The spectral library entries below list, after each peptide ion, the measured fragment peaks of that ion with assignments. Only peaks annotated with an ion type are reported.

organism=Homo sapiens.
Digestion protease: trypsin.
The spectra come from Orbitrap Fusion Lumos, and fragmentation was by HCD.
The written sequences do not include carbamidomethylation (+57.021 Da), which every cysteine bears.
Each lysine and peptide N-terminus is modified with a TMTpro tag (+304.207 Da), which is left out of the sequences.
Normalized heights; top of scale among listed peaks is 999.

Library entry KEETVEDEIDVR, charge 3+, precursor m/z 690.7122
(158.092, 16) [y1-NH3]
(175.119, 124) [y1]
(257.161, 41) [y2-NH3]
(274.187, 999) [y2]
(305.214, 32) [whole tag]
(369.262, 19) [b1++]
(389.213, 14) [y3]
(433.783, 32) [b2++]
(498.304, 48) [b3++]
(502.298, 28) [y4]
(548.828, 41) [b4++]
(598.363, 37) [b5++]
(631.340, 110) [y5]
(662.884, 35) [b6++]
(720.398, 104) [b7++]
(746.367, 32) [y6]
(784.918, 100) [b8++]
(841.463, 19) [b9++]
(875.412, 23) [y7]
(889.970, 11) [b10-H2O++]
(890.469, 16) [b10-H2O++ isotope]
(898.974, 190) [b10++]
(899.475, 288) [b10++ isotope]
(974.477, 15) [y8]
(1075.525, 44) [y9]
(1204.566, 30) [y10]
(1205.569, 34) [y10 isotope]
(1333.608, 27) [y11]
(1334.613, 27) [y11 isotope]
Probability correct: 99%

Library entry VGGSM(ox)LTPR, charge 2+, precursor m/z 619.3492
(175.119, 14) [y1]
(255.145, 54) [y2-NH3]
(272.171, 37) [y2]
(305.214, 32) [whole tag]
(356.192, 25) [y3-NH3]
(376.288, 34) [a1]
(404.283, 48) [b1]
(577.362, 15) [a4]
(587.349, 999) [b4-H2O]
(605.357, 14) [b4]
(688.396, 17) [b5-CH4SO]
(752.394, 15) [b5]
(770.415, 52) [y8-CH4SO]
(801.479, 19) [b6-CH4SO]
(834.414, 20) [y8]
(902.526, 28) [b7-CH4SO]
(966.524, 19) [b7]
Probability correct: 99%

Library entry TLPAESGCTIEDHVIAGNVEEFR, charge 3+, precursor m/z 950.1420
(110.071, 224) [Imm-H]
(175.119, 106) [y1]
(209.139, 51) [internal HV-CO]
(225.098, 52) [internal DH-CO]
(237.135, 53) [internal HV]
(253.093, 75) [internal DH]
(298.140, 80) [internal PAE]
(305.161, 30) [y2-NH3]
(305.214, 58) [whole tag]
(322.187, 243) [y2]
(352.161, 40) [internal DHV]
(382.135, 27) [internal EDH]
(406.262, 216) [b1]
(451.230, 81) [y3]
(501.336, 45) [b2-H2O]
(519.346, 484) [b2]
(580.272, 56) [y4]
(635.830, 83) [y11++]
(679.339, 36) [y5]
(687.436, 148) [b4]
(793.383, 49) [y6]
(816.478, 240) [b5]
(849.410, 38) [b13-H2O++]
(850.405, 324) [y7]
(858.414, 276) [b13++]
(858.916, 321) [b13++ isotope]
(903.511, 103) [b6]
(907.949, 155) [b14++]
(921.441, 542) [y8]
(944.134, 32) [prec-H2O+++]
(944.471, 128) [prec-NH3+++]
(960.531, 122) [b7]
(964.490, 74) [b15++]
(964.992, 130) [b15++ isotope]
(1000.007, 38) [b16++]
(1034.525, 999) [y9]
(1120.560, 81) [b8]
(1133.593, 426) [y10]
(1157.033, 41) [y21-NH3++]
(1165.538, 69) [y21++]
(1203.599, 63) [b9-H2O]
(1221.609, 98) [b9]
(1270.651, 275) [y11]
(1316.684, 34) [b10-H2O]
(1334.692, 53) [b10]
(1385.678, 198) [y12]
(1463.735, 75) [b11]
(1496.709, 44) [y13-H2O]
(1514.721, 198) [y13]
(1515.723, 227) [y13 isotope]
(1578.762, 250) [b12]
(1627.803, 36) [y14]
(1628.807, 59) [y14 isotope]
(1728.859, 33) [y15]
(1729.850, 39) [y15 isotope]
Probability correct: 99%

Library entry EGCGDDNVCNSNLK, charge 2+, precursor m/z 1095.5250
(305.214, 325) [whole tag]
(406.264, 82) [a1]
(434.256, 561) [b1]
(451.319, 999) [y1]
(491.279, 151) [b2]
(564.404, 331) [y2]
(651.307, 82) [b3]
(678.448, 119) [y3]
(708.330, 73) [b4]
(765.477, 328) [y4]
(823.356, 239) [b5]
(879.518, 148) [y5]
(938.381, 321) [b6]
(1039.550, 119) [y6]
(1052.425, 213) [b7]
(1151.490, 181) [b8]
(1252.656, 161) [y8]
(1253.664, 208) [y8 isotope]
(1367.684, 72) [y9]
Probability correct: 99%

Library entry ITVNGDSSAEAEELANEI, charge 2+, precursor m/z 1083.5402
(243.134, 360) [y2-H2O]
(272.124, 129) [internal AEA]
(288.119, 117) [internal SAE]
(299.171, 94) [internal LAN]
(305.214, 107) [whole tag]
(312.119, 169) [internal EAE-H2O]
(315.130, 298) [internal ANE]
(330.130, 444) [internal EAE]
(357.177, 79) [y3-H2O]
(358.161, 85) [y3-NH3]
(375.187, 120) [y3]
(390.304, 185) [a1]
(401.166, 87) [internal AEAE]
(418.299, 999) [b1]
(428.214, 184) [y4-H2O]
(443.214, 93) [internal AEEL]
(459.172, 87) [internal EAEE]
(519.347, 486) [b2]
(590.420, 87) [a3]
(600.404, 145) [b3-H2O]
(618.415, 724) [b3]
(732.458, 550) [b4]
(789.479, 167) [b5]
(904.506, 746) [b6]
(973.527, 80) [b7-H2O]
(974.526, 91) [b7-H2O isotope]
(991.538, 409) [b7]
(992.541, 448) [b7 isotope]
(1060.558, 174) [b8-H2O]
(1078.569, 447) [b8]
(1079.573, 512) [b8 isotope]
(1131.597, 131) [b9-H2O]
(1149.607, 413) [b9]
(1278.650, 571) [b10]
(1349.685, 266) [b11]
(1478.729, 146) [b12]
(1607.771, 142) [b13]
Probability correct: 99%

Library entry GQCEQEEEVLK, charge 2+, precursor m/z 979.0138
(305.214, 271) [whole tag]
(362.236, 200) [b1]
(451.320, 999) [y1]
(490.294, 255) [b2]
(564.404, 718) [y2]
(650.325, 243) [b3]
(663.473, 316) [y3]
(751.374, 100) [a4]
(779.368, 371) [b4]
(792.515, 200) [y4]
(793.519, 206) [y4 isotope]
(907.428, 300) [b5]
(921.555, 217) [y5]
(970.509, 537) [prec-NH3++]
(1036.467, 371) [b6]
(1050.604, 157) [y6]
(1051.603, 197) [y6 isotope]
(1137.520, 126) [a7]
(1161.638, 104) [y7-NH3]
(1165.508, 306) [b7]
(1166.511, 408) [b7 isotope]
(1178.658, 152) [y7]
(1266.555, 102) [a8]
(1267.564, 140) [a8 isotope]
(1277.536, 86) [b8-NH3]
(1294.553, 504) [b8]
(1365.621, 76) [a9]
(1366.626, 83) [a9 isotope]
(1393.619, 450) [b9]
(1506.707, 230) [b10]
Probability correct: 99%